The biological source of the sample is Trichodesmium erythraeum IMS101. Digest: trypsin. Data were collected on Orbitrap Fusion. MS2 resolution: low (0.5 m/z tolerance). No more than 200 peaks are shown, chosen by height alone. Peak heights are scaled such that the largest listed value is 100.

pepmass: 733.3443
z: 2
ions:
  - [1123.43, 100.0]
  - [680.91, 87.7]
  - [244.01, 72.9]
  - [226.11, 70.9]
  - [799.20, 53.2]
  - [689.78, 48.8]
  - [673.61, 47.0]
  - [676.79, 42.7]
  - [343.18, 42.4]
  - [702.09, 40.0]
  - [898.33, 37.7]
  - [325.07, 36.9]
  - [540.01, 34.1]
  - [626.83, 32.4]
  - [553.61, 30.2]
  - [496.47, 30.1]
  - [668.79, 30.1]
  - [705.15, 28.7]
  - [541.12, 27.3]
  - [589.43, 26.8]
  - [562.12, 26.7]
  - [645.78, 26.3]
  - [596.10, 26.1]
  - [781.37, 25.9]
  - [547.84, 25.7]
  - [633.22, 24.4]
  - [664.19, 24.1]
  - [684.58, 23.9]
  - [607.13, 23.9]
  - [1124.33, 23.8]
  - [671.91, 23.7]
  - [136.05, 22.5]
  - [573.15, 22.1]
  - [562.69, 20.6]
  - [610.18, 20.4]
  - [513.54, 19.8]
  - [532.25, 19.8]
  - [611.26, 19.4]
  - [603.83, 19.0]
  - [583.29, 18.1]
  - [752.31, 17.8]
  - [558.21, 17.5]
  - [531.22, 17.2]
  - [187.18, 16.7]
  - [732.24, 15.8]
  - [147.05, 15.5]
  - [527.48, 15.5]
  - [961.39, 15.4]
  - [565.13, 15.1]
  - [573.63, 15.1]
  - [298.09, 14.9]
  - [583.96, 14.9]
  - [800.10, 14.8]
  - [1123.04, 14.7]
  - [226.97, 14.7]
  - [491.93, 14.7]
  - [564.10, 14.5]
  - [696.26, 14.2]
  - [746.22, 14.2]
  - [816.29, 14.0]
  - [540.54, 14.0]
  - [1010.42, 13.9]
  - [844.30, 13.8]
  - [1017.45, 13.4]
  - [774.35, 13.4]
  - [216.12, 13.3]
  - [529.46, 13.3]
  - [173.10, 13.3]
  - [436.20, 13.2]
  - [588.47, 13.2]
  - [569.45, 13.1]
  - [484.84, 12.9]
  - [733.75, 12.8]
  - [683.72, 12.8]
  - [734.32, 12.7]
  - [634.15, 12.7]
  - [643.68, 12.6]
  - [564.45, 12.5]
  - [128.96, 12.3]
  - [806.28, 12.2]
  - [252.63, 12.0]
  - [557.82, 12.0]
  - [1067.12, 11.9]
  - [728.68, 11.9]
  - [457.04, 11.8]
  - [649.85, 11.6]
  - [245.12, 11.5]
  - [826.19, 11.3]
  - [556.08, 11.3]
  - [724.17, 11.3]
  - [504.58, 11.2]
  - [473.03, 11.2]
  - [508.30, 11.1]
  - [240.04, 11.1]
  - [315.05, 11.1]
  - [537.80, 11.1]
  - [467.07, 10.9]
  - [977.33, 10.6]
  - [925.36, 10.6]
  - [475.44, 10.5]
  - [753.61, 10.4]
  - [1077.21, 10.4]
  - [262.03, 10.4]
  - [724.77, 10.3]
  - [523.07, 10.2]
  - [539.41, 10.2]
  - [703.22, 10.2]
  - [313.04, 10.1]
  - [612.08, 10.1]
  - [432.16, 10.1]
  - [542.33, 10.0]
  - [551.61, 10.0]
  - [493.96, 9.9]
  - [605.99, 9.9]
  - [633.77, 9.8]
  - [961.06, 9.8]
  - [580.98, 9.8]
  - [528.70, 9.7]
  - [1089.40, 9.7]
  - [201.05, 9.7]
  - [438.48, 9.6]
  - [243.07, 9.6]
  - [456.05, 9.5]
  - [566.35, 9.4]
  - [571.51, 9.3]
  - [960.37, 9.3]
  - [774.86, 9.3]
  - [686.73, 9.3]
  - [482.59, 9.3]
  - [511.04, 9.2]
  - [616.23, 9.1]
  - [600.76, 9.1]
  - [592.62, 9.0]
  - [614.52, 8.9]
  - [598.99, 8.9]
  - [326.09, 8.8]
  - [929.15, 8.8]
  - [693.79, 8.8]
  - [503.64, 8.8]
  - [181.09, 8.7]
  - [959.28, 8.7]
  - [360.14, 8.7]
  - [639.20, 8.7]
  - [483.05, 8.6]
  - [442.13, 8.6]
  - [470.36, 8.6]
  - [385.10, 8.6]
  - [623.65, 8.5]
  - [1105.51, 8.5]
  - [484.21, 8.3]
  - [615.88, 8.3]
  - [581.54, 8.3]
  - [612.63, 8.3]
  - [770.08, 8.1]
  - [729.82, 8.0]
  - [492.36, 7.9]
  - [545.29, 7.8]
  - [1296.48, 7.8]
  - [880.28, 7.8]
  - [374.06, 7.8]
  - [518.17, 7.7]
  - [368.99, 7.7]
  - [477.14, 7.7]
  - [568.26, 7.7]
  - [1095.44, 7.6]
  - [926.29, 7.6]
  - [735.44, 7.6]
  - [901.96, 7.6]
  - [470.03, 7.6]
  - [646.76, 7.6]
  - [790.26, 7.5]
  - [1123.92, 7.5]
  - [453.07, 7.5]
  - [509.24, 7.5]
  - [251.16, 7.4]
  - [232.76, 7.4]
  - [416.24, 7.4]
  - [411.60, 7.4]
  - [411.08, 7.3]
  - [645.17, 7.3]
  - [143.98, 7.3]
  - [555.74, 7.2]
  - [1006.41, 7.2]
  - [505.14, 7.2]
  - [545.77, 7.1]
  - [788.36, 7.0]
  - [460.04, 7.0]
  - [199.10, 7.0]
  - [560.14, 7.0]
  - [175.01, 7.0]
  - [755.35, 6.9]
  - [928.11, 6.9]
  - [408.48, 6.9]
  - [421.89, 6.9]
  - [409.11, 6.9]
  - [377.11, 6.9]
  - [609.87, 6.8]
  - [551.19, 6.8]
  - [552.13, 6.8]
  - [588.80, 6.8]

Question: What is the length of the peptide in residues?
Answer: Its length is 13 residues.

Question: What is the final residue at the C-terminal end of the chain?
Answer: K = lysine.

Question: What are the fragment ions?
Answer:
147.05,y1
262.03,y2
409.11,y3
496.47,y4
583.29,y5
799.20,y7
898.33,y8
1123.43,y10
244.01,b2
343.18,b3
568.26,b5
880.28,y8-H2O
226.11,b2-H2O
325.07,b3-H2O
551.19,b5-NH3
216.12,a2
315.05,a3
724.17,prec-H2O^2
800.10,y7 M+1

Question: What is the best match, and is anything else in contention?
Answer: {"QDVPQVTDSSFDK": "99%"}

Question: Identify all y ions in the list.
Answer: y1, y2, y3, y4, y5, y7, y8 and y10.

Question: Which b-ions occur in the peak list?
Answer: b2, b3 and b5.

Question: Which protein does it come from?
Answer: Thioredoxin (Tery_3311, Q10ZA9), residues 11 to 23.

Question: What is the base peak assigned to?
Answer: m/z 1123.43, ion y10, the last 10 residues (PQVTDSSFDK), charge 1+.